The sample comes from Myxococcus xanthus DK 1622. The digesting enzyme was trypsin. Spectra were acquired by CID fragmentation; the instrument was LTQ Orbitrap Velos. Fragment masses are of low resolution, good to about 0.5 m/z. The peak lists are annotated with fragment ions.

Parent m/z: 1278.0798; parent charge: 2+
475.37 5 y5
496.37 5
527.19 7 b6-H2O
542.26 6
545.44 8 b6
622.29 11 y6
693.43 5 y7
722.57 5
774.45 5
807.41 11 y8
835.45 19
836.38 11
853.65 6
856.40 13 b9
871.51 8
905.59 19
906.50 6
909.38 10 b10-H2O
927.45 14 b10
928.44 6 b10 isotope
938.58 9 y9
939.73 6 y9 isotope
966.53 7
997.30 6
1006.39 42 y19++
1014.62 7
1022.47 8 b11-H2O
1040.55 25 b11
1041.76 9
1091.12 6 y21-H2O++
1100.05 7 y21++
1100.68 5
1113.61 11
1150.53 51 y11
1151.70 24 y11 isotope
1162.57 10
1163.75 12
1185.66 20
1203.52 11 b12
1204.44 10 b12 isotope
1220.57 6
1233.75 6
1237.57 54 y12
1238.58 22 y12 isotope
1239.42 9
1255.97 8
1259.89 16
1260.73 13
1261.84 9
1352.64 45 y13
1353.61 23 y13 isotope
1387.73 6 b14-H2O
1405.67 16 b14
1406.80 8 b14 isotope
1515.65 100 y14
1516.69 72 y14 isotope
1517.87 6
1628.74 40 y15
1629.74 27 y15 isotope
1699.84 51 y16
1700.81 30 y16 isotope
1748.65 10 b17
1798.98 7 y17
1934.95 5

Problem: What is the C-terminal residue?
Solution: R, arginine.

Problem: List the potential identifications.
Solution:
- DAGIGMPDVAIYDSPDMNAFATGAR (confidence 99%)